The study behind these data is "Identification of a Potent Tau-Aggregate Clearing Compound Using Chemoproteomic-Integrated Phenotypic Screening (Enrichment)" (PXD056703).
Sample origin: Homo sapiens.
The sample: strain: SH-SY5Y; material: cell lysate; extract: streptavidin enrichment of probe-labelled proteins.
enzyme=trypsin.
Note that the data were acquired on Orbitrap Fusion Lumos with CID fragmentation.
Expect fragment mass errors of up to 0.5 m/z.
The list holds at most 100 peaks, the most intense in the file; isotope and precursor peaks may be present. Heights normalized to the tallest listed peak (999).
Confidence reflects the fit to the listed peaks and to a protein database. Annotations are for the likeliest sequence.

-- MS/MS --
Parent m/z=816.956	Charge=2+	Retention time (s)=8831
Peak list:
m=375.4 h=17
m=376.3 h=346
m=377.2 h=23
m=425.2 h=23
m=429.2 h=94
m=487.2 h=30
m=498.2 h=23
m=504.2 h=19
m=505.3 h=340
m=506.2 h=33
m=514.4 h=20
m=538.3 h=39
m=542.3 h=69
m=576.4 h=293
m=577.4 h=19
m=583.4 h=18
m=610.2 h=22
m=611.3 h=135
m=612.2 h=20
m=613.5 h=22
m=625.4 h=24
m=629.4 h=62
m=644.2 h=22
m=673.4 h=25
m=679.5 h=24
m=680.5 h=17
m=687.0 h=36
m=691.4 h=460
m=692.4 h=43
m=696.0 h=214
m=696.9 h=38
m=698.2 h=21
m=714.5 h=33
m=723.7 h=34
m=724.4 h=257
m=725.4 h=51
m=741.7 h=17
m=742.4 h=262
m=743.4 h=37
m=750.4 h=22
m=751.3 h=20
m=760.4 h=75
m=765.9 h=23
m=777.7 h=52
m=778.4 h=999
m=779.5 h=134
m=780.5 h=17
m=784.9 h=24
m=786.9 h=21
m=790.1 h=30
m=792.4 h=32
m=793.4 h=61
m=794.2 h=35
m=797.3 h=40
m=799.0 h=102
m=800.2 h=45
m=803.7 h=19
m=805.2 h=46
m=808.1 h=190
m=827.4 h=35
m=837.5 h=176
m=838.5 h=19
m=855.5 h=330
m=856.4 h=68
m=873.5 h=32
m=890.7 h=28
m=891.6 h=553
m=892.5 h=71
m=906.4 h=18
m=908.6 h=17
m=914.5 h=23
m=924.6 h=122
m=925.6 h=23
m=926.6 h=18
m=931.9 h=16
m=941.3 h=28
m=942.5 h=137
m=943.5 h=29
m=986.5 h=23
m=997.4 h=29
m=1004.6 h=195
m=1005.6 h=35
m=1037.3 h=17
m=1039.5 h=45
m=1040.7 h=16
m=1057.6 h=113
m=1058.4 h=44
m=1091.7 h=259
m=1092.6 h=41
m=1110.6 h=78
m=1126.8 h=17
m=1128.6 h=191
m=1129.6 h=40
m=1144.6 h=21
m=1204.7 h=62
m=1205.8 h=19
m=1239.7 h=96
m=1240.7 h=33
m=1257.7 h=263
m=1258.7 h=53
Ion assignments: 376.3 y1, 505.3 y2, 576.4 y3, 691.4 y4, 778.4 y5, 891.6 y6, 1004.6 y7, 1091.7 y8, 1204.7 y9, 696.0 y10++, 429.2 b3, 542.3 b4, 629.4 b5, 742.4 b6, 855.5 b7, 942.5 b8, 1057.6 b9, 1128.6 b10, 1257.7 b11, 673.4 y4-H2O, 873.5 y6-H2O, 986.5 y7-H2O, 611.3 b5-H2O, 724.4 b6-H2O, 837.5 b7-H2O, 924.6 b8-H2O, 1039.5 b9-H2O, 1110.6 b10-H2O, 1239.7 b11-H2O, 514.4 a4, 714.5 a6, 808.1 p-H2O++, 377.2 y1 13C, 506.2 y2 13C, 577.4 y3 13C, 612.2 b5-H2O 13C, 692.4 y4 13C, 725.4 b6-H2O 13C, 743.4 b6 13C, 779.5 y5 13C, 838.5 b7-H2O 13C, 856.4 b7 13C, 892.5 y6 13C, 925.6 b8-H2O 13C, 943.5 b8 13C, 1005.6 y7 13C, 1040.7 b9-H2O 13C, 1058.4 b9 13C, 1092.6 y8 13C, 1129.6 b10 13C, 1205.8 y9 13C, 1240.7 b11-H2O 13C, 1258.7 b11 13C
Candidate: LEWLSLLSDAEK(tmt)
Confidence: 99%
Chemical formula: C72[13C]4H122N15[15N]O23
Monoisotopic mass: 1631.8973 Da
Explained intensity: 84%
Bond coverage: 10 of 11
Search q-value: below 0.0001
Observed mass: 1631.897 Da
Order not shown by the fragments: L1-E2